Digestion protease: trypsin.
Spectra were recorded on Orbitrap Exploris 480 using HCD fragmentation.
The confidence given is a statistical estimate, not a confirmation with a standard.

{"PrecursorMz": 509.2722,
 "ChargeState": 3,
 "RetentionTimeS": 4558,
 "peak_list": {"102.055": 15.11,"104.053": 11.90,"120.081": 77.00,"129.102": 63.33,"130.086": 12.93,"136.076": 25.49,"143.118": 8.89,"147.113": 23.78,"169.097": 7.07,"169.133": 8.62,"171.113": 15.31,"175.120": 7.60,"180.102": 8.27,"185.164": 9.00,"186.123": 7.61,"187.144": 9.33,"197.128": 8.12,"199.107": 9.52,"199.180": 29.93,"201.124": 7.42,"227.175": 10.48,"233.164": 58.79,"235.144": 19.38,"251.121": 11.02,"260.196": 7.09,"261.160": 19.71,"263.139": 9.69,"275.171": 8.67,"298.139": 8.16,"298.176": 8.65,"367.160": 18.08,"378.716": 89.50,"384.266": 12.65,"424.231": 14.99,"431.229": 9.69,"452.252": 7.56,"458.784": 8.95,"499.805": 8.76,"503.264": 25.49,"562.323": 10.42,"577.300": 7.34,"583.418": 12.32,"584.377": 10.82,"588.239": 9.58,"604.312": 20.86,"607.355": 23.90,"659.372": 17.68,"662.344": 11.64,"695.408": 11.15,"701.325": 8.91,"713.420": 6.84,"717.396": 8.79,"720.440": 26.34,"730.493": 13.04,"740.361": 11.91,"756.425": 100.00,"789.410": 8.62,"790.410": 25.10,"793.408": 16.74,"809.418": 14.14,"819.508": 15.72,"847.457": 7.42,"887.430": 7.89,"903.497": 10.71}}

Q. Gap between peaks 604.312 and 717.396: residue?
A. Delta = 113.084; match: leucine or isoleucine (L/I) (residue mass 113.084).

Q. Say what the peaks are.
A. 147.11 = y1; 275.17 = y2; 503.26 = y4; 604.31 = y5; 717.40 = y6; 662.34 = b6; 809.42 = b7; 129.10 = y1-H2O; 130.09 = y1-NH3; 104.05 = M immonium; 120.08 = F immonium; 136.08 = Y immonium

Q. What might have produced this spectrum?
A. DKYIAAFITPMQK
Posterior probability: 99%

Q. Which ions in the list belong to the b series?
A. b6 and b7.

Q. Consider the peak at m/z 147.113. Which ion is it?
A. Identity of m/z 147.113: y1 - the last residue (K), charge 1+.

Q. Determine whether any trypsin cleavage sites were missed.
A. 1 missed: after K2.